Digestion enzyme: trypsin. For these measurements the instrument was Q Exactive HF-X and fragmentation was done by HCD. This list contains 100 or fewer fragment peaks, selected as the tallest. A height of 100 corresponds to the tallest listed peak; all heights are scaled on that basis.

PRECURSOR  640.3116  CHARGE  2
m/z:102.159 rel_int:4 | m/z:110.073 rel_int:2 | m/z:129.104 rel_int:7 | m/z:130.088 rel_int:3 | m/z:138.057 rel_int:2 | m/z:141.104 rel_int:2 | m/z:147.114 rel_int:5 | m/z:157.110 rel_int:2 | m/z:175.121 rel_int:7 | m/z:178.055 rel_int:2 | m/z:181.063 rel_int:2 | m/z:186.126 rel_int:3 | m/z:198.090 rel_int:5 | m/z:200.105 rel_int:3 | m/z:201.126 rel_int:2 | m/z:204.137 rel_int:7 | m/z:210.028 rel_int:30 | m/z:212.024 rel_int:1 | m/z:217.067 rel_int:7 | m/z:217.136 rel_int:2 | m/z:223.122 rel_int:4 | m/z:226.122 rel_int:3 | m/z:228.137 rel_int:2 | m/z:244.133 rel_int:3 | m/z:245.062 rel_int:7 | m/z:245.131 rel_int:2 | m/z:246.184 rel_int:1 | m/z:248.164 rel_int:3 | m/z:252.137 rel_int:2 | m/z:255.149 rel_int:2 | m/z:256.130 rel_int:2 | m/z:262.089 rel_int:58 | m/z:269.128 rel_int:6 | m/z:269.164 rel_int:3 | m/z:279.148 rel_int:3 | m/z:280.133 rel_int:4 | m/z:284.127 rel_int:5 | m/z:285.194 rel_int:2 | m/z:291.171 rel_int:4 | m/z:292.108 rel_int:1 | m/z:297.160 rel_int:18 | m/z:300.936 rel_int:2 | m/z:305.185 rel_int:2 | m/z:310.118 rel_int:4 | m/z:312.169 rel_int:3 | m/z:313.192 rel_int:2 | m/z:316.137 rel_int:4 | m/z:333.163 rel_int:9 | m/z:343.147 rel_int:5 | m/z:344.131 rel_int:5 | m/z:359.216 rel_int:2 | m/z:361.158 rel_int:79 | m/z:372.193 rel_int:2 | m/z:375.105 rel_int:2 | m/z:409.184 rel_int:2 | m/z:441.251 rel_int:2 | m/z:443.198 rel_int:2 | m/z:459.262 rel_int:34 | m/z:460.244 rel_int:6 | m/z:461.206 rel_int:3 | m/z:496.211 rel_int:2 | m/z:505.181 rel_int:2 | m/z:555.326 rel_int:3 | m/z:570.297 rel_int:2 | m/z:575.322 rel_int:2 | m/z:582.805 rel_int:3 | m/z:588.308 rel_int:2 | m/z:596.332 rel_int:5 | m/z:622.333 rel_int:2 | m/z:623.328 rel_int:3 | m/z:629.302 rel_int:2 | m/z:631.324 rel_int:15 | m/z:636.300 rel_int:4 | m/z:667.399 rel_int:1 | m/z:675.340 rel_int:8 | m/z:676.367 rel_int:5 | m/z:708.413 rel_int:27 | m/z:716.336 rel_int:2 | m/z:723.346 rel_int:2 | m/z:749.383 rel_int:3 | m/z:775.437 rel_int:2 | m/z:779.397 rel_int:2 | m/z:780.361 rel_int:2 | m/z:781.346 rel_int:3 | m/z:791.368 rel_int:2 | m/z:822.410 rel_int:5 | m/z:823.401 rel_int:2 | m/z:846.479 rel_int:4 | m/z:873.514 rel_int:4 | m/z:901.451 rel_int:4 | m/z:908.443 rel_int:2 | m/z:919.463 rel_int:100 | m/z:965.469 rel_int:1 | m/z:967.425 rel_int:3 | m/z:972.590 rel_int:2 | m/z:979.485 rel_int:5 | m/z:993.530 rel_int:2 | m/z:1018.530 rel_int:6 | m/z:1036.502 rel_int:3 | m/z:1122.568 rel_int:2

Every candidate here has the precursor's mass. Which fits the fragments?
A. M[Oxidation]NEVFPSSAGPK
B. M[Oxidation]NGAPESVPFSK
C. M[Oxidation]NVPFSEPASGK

Candidate C.

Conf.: high, 99%
Ion assignments: 919.463 is y9; 361.158 is b3; 262.089 is b2; 459.262 is y5; 297.160 is b3-CH4SO; 333.163 is a3; 675.340 is y7; 129.104 is y1-H2O; 245.062 is b2-NH3; 204.137 is y2; 1018.530 is y10; 198.090 is b2-CH4SO; 147.114 is y1; 822.410 is y8; 343.147 is b3-H2O; 344.131 is b3-NH3; 291.171 is y3; 901.451 is y9-H2O; 461.206 is internal-PFSE; 130.088 is y1-NH3; 186.126 is y2-H2O; 588.308 is y6; 441.251 is y5-H2O; 256.130 is internal-PAS; 245.131 is internal-PF; 629.302 is internal-PFSEPA; 217.136 is internal-PF-CO; 570.297 is y6-H2O